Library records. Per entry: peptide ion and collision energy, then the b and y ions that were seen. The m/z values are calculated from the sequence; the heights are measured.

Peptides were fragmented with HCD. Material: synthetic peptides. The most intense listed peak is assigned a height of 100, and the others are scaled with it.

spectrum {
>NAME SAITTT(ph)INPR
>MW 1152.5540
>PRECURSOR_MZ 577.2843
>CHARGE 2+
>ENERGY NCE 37
|| mass/charge || Relative intensity % || label ||
|| 159.076 || 70 || b2+ ||
|| 175.119 || 93 || y1+ ||
|| 272.172 || 100 || y2+ ||
|| 373.208 || 31 || b4+ ||
|| 386.215 || 95 || y3+ ||
|| 499.299 || 74 || y4+ ||
|| 781.360 || 20 || y6+ ||
|| 882.397 || 51 || b8+ ||
}

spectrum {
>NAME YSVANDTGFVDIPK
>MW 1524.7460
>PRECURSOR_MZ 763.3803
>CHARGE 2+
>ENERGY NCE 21
|| mass/charge || Relative intensity % || label ||
|| 147.113 || 2 || y1+ ||
|| 244.166 || 100 || y2+ ||
|| 251.103 || 23 || b2+ ||
|| 350.171 || 21 || b3+ ||
|| 357.250 || 19 || y3+ ||
|| 421.208 || 26 || b4+ ||
|| 472.277 || 22 || y4+ ||
|| 535.251 || 11 || b5+ ||
|| 553.280 || 3 || y10++ ||
|| 571.345 || 13 || y5+ ||
|| 588.798 || 8 || y11++ ||
|| 638.333 || 54 || y12++ ||
|| 650.278 || 14 || b6+ ||
|| 681.849 || 11 || y13++ ||
|| 718.413 || 8 || y6+ ||
|| 751.326 || 7 || b7+ ||
|| 775.435 || 35 || y7+ ||
|| 808.347 || 2 || b8+ ||
|| 876.483 || 38 || y8+ ||
|| 955.416 || 4 || b9+ ||
|| 991.509 || 34 || y9+ ||
|| 1054.484 || 6 || b10+ ||
|| 1105.552 || 72 || y10+ ||
|| 1169.511 || 13 || b11+ ||
|| 1176.589 || 81 || y11+ ||
|| 1275.658 || 14 || y12+ ||
|| 1282.595 || 29 || b12+ ||
|| 1362.690 || 4 || y13+ ||
}

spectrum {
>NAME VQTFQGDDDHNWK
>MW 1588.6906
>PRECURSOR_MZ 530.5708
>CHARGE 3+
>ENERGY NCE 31
|| mass/charge || Relative intensity % || label ||
|| 147.113 || 25 || y1+ ||
|| 228.134 || 84 || b2+ ||
|| 292.651 || 8 || y4++ ||
|| 329.182 || 9 || b3+ ||
|| 333.192 || 19 || y2+ ||
|| 350.164 || 12 || y5++ ||
|| 407.678 || 12 || y6++ ||
|| 447.235 || 27 || y3+ ||
|| 465.191 || 4 || y7++ ||
|| 476.250 || 4 || b4+ ||
|| 493.702 || 44 || y8++ ||
|| 557.731 || 43 || y9++ ||
|| 584.294 || 29 || y4+ ||
|| 631.265 || 41 || y10++ ||
|| 681.789 || 57 || y11++ ||
|| 699.321 || 16 || y5+ ||
|| 745.818 || 5 || y12++ ||
|| 776.357 || 3 || b7+ ||
|| 814.348 || 12 || y6+ ||
|| 929.375 || 13 || y7+ ||
|| 986.396 || 100 || y8+ ||
|| 1114.455 || 21 || y9+ ||
|| 1261.523 || 3 || y10+ ||
}

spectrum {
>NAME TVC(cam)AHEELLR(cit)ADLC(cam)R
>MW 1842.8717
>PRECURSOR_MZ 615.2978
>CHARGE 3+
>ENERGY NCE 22
|| mass/charge || Relative intensity % || label ||
|| 175.119 || 4 || y1+ ||
|| 201.123 || 22 || b2+ ||
|| 317.652 || 7 || y5++ ||
|| 335.150 || 9 || y2+ ||
|| 361.154 || 2 || b3+ ||
|| 396.195 || 20 || y6++ ||
|| 414.171 || 3 || b7++ ||
|| 448.234 || 14 || y3+ ||
|| 452.737 || 13 || y7++ ||
|| 470.713 || 17 || b8++ ||
|| 509.279 || 3 || y8++ ||
|| 527.255 || 25 || b9++ ||
|| 563.261 || 50 || y4+ ||
|| 569.250 || 2 || b5+ ||
|| 605.798 || 29 || b10++ ||
|| 634.298 || 100 || y5+ ||
|| 641.316 || 8 || b11++ ||
|| 698.830 || 6 || b12++ ||
|| 706.851 || 2 || y11++ ||
|| 742.370 || 3 || y12++ ||
|| 755.372 || 2 || b13++ ||
|| 791.383 || 26 || y6+ ||
|| 822.385 || 43 || y13++ ||
|| 827.335 || 10 || b7+ ||
|| 904.467 || 3 || y7+ ||
|| 940.419 || 49 || b8+ ||
|| 1053.503 || 28 || b9+ ||
}

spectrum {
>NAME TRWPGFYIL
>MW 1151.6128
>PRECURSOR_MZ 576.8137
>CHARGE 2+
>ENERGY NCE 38
|| mass/charge || Relative intensity % || label ||
|| 132.102 || 25 || y1+ ||
|| 245.186 || 19 || y2+ ||
|| 258.156 || 19 || b2+ ||
|| 299.658 || 2 || b5++ ||
|| 373.193 || 4 || b6++ ||
|| 444.235 || 10 || b3+ ||
|| 454.724 || 2 || b7++ ||
|| 598.310 || 24 || b5+ ||
|| 745.378 || 100 || b6+ ||
|| 908.441 || 96 || b7+ ||
|| 1021.525 || 5 || b8+ ||
}

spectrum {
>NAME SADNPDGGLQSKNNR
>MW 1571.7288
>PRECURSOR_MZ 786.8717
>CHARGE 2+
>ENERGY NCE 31
|| mass/charge || Relative intensity % || label ||
|| 159.076 || 12 || b2+ ||
|| 175.119 || 5 || y1+ ||
|| 274.103 || 16 || b3+ ||
|| 289.162 || 6 || y2+ ||
|| 388.146 || 17 || b4+ ||
|| 403.205 || 19 || y3+ ||
|| 485.199 || 2 || b5+ ||
|| 487.262 || 20 || y9++ ||
|| 531.300 || 8 || y4+ ||
|| 544.776 || 5 || y10++ ||
|| 593.302 || 100 || y11++ ||
|| 600.226 || 6 || b6+ ||
|| 618.332 || 23 || y5+ ||
|| 650.324 || 45 || y12++ ||
|| 699.816 || 3 || b14++ ||
|| 707.837 || 20 || y13++ ||
|| 714.269 || 2 || b8+ ||
|| 743.356 || 3 || y14++ ||
|| 746.390 || 21 || y6+ ||
|| 827.353 || 3 || b9+ ||
|| 859.474 || 10 || y7+ ||
|| 916.496 || 15 || y8+ ||
|| 955.412 || 2 || b10+ ||
|| 973.517 || 46 || y9+ ||
|| 1088.544 || 16 || y10+ ||
|| 1185.597 || 58 || y11+ ||
|| 1299.640 || 2 || y12+ ||
}

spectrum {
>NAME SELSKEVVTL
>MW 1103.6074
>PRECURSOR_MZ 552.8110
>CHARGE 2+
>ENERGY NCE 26
|| mass/charge || Relative intensity % || label ||
|| 132.102 || 27 || y1+ ||
|| 217.082 || 51 || b2+ ||
|| 233.150 || 100 || y2+ ||
|| 330.166 || 7 || b3+ ||
|| 332.218 || 4 || y3+ ||
|| 387.206 || 1 || b7++ ||
|| 417.198 || 3 || b4+ ||
|| 436.740 || 3 || b8++ ||
|| 444.774 || 4 || y8++ ||
|| 487.264 || 17 || b9++ ||
|| 545.293 || 3 || b5+ ||
|| 674.336 || 10 || b6+ ||
|| 688.424 || 6 || y6+ ||
|| 773.404 || 41 || b7+ ||
|| 775.456 || 23 || y7+ ||
|| 872.472 || 84 || b8+ ||
|| 888.540 || 38 || y8+ ||
|| 973.520 || 24 || b9+ ||
}